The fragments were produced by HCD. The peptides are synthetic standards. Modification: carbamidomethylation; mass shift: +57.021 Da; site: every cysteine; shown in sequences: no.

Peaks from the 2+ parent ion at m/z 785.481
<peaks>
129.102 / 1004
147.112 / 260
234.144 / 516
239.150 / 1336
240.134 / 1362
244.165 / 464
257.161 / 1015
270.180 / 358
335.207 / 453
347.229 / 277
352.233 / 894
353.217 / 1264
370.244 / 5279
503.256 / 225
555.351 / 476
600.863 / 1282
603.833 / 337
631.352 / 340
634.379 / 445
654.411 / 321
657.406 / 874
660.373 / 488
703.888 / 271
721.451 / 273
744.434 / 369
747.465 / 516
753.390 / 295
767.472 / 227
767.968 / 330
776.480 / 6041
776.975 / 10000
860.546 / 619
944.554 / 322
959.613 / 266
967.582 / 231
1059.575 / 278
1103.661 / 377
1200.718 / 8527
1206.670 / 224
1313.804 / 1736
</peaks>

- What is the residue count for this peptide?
  Peptide length = 15 residues.

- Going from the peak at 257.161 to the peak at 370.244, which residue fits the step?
  Measured gap 113.083 versus residue mass 113.084: a match to leucine or isoleucine (L/I).

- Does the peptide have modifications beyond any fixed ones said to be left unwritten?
  Nope.

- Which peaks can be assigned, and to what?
  147.11 y1 +K, 234.14 y2 +S, 347.23 y3 +L, 634.38 y6 +SSL, 747.47 y7 +L, 860.55 y8 +L, 959.61 y9 +V, 1103.66 y11 +GS, 1200.72 y12 +P, 600.86 y12++, 1313.80 y13 +L, 657.41 y13++, 721.45 y14++ +K, 257.16 b2 +QK, 370.24 b3 +L, 129.10 y1-H2O, 239.15 b2-H2O, 240.13 b2-NH3, 352.23 b3-H2O, 353.22 b3-NH3, 776.48 precursor-H2O++, 776.98 precursor-NH3++

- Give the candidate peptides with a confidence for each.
  QKLPGSVLLSSLLSK
How sure: near certain, 99%